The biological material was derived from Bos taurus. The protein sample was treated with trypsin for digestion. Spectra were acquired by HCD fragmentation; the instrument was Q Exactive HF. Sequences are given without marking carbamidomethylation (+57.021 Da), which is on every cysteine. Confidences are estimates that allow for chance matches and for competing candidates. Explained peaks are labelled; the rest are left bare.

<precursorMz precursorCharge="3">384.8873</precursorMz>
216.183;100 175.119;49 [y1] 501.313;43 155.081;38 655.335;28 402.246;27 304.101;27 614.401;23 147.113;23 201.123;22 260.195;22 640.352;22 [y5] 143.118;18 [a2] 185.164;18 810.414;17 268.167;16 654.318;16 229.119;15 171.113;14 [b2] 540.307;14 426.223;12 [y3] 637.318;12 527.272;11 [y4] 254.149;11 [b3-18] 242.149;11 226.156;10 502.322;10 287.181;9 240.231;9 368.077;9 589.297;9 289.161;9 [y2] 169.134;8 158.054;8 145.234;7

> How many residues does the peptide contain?
Residue count: 10.

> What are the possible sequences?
{"LGTLQLTHNR": "99%"}

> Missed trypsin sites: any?
Zero.